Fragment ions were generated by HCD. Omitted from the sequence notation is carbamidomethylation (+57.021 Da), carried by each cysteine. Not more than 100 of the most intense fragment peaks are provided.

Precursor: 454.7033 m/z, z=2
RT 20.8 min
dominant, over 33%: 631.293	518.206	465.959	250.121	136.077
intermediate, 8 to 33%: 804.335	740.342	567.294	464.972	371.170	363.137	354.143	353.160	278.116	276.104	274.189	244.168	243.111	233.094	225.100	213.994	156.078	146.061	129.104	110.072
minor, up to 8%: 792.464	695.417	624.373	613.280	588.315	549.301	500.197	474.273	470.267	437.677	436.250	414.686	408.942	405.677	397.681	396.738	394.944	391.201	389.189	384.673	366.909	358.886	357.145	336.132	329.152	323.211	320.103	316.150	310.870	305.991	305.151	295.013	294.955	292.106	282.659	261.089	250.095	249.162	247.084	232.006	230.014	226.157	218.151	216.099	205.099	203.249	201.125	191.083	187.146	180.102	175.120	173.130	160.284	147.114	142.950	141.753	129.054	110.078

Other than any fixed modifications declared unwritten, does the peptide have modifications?
Yes, it carries oxidation on M4.

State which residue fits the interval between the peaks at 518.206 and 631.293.
The step is 113.087; leucine or isoleucine (L/I) has residue mass 113.084 and matches it.

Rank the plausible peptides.
NYIM(+15.99)QSH, probability 99%

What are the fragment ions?
110.07 imm(H); 136.08 imm(Y); 156.08 y1; 216.10 int. QS; 225.10 y2-H2O; 243.11 y2; 250.12 a2; 261.09 b2-NH3; 276.10 int. M(+15.99)Q; 278.12 b2; 316.15 y5 2+; 353.16 y3-H2O; 354.14 y3-NH3; 363.14 int. M(+15.99)QS; 371.17 y3; 389.19 int. IM(+15.99)Q; 391.20 b3; 397.68 y6 2+; 500.20 y4-H2O; 518.21 y4; 567.29 y5-CH4SO; 613.28 y5-H2O; 631.29 y5